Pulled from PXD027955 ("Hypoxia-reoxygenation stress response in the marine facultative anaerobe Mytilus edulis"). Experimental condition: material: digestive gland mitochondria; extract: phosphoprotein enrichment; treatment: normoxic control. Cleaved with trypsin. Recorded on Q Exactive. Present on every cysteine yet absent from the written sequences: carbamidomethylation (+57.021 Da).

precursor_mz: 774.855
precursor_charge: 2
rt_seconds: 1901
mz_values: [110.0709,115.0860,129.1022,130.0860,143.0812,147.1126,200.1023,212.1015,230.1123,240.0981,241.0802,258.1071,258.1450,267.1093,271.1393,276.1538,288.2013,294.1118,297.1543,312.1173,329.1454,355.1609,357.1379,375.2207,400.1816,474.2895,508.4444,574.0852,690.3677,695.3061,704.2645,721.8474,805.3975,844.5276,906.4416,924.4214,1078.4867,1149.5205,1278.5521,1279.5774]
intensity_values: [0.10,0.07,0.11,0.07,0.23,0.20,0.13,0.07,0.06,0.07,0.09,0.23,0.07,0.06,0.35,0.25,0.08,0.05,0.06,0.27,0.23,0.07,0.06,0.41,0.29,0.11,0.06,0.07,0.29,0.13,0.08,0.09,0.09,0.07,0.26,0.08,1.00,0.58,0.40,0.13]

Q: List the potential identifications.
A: AAQEAGDTDSEVVEK (confidence 99%)

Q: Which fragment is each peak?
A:
ion	m/z
y10	1078.4867
y11	1149.5205
y3	375.2207
y12	1278.5521
b3	271.1393
b4	400.1816
y6	690.3677
y8	906.4416
y2	276.1538
int AQE	329.1454
b2	143.0812
int QE	258.1071
y1	147.1126
int AQ	200.1023
y13-NH3 2+	695.3061
y4	474.2895
y1-H2O	129.1022
y7	805.3975
a2	115.0860
int QE-H2O	240.0981
y1-NH3	130.0860
y2-H2O	258.1450
int QE-CO	230.1123

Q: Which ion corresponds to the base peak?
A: Ion y10 is the peak at m/z 1078.4867: the last 10 residues (GDTDSEVVEK), charge 1+.

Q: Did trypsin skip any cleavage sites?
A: No site was missed.

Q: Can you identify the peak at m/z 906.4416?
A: That peak, m/z 906.4416, is y8: the last 8 residues (TDSEVVEK), charge 1+.